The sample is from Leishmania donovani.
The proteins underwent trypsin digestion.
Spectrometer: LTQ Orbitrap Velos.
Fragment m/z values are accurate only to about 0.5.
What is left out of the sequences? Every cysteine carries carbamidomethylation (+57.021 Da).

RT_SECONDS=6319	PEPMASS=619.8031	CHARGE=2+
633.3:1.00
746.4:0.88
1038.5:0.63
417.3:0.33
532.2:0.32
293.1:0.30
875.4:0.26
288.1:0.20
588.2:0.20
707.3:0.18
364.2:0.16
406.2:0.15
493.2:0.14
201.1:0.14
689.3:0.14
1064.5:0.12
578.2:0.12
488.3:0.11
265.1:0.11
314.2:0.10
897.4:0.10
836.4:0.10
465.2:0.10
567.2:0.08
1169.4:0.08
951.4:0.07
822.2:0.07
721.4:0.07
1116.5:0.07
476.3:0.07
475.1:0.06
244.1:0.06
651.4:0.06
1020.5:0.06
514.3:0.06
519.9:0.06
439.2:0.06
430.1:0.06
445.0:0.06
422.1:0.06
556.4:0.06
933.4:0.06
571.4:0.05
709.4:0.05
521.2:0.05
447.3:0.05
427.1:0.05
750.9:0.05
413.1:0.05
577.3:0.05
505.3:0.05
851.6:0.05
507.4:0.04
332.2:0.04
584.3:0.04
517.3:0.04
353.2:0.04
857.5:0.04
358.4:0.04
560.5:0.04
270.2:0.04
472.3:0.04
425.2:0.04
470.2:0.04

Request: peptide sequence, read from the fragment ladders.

Precursor m/z = 619.8031, charge = 2+, neutral mass = 1237.592 Da.

Beginning at water plus a proton (19.018), read the y ions from the C-terminus:
y2 288.1: +269.1 = perhaps L/I + R (order unknown)
y3 417.3: +129.2 = E
y4 532.2: +114.9 = D
y5 633.3: +101.1 = T
y6 746.4: +113.1 = L/I
y7 875.4: +129.0 = E
y8 1038.5: +163.1 = Y
How far from the last y ion to MH+? 200.1 = perhaps A + E, or L/I + S, or T + V (order unknown)

From the N-terminus, the b series, with one proton (1.007) as its origin:
b2 201.1: +200.1 = perhaps A + E, or L/I + S, or T + V (order unknown)
b3 364.2: +163.1 = Y
b4 493.2: +129.0 = E
b6 707.3: +214.1 = perhaps D + V, or L/I + T (order unknown)
b7 822.2: +114.9 = D
b8 951.4: +129.2 = E
b9 1064.5: +113.1 = L/I
From the final b ion to the whole peptide (MH+ minus water): 156.1 = R

Together the steps give [gap 200.1]YELTDELR, with each open stretch written as its mass. L is written for L/I.

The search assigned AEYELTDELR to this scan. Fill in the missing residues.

- AE: calculated 200.080, observed 200.1
Calculated mass 1237.583 Da; observed 1237.592 Da.

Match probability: 0.99
Assignments: 201.1 b2, 270.2 y2-H2O, 288.1 y2, 364.2 b3, 417.3 y3, 465.2 a4, 475.1 b4-H2O, 493.2 b4, 514.3 y4-H2O, 519.9 y8++, 532.2 y4, 578.2 a5, 584.3 y9++, 588.2 b5-H2O, 633.3 y5, 689.3 b6-H2O, 707.3 b6, 746.4 y6, 822.2 b7, 875.4 y7, 933.4 b8-H2O, 951.4 b8, 1020.5 y8-H2O, 1038.5 y8, 1064.5 b9